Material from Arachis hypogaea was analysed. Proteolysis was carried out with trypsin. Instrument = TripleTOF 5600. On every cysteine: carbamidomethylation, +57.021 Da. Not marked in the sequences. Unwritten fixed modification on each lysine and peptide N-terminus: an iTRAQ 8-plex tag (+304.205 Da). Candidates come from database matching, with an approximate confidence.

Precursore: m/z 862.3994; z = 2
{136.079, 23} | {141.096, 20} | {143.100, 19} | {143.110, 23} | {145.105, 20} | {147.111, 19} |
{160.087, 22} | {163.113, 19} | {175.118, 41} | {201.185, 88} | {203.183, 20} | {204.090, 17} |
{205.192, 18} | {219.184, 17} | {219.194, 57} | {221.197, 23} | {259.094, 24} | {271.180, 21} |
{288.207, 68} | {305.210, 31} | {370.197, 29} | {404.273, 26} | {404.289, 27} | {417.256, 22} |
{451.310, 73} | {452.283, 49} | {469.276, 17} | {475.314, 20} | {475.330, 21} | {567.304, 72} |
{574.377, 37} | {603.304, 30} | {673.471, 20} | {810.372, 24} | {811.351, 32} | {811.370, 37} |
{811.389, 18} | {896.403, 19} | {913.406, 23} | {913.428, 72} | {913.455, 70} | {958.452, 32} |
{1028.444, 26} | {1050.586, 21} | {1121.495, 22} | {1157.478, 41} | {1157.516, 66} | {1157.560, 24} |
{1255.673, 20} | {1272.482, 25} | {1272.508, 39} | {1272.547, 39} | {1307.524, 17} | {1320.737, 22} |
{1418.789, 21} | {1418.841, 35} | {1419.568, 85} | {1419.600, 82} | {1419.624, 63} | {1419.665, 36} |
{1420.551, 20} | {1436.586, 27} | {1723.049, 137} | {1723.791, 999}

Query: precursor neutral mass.
1722.784 Da, found by subtracting 1.00728 from the m/z and multiplying the difference by 2.

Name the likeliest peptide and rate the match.
FDEDFYGEELR
Probability correct: 0.99

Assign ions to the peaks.
175.118 → y1
288.207 → y2
603.304 → y5
913.428 → y7
1028.444 → y8
1157.516 → y9
1272.547 → y10
452.283 → b1
567.304 → b2
811.370 → b4
958.452 → b5
1121.495 → b6
1436.586 → b9
271.180 → y2-NH3
896.403 → y7-NH3
136.079 → imm. Y
305.210 → intact tag